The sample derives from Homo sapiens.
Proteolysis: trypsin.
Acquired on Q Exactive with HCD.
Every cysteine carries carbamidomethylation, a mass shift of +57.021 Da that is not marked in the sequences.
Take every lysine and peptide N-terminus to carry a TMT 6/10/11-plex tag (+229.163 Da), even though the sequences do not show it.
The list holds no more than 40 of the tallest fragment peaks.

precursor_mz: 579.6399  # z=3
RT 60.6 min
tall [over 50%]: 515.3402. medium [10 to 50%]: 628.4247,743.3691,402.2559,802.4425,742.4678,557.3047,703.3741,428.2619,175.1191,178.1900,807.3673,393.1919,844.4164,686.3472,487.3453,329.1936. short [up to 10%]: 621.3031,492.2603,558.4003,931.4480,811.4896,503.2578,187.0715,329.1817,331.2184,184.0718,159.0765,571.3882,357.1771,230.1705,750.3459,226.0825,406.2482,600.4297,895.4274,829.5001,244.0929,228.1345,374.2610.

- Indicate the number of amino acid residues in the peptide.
  14 residues.

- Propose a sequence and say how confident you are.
  TALINSTGEEVAM[+15.9949]R (near certain, 99%)

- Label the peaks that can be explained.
  b3	515.34
b4	628.42
y7-64	743.37
b2	402.26
b5	742.47
y5-64	557.30
y4-64	428.26
y1	175.12
y7	807.37
y3	393.19
y8-64	844.42
y6-64	686.35
a3	487.35
y3-64	329.19
y5	621.30
y4	492.26
y9-64	931.45
b6-18	811.49
int. GE	187.07
b1	331.22
int. TG	159.08
whole tag	230.17
y6	750.35
a4	600.43
b6	829.50
int. IN	228.13
a2	374.26

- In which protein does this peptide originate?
  Prelamin-A/C (LMNA, P02545), residues 528 to 541.

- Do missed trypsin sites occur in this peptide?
  The peptide contains none.

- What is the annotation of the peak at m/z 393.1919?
  m/z: 393.1919 | Ion: y3 | Description: the last 3 residues (AMR), charge 1+

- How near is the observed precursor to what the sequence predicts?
  m/z calculated: 579.6399. Resulting error: +0.1 ppm.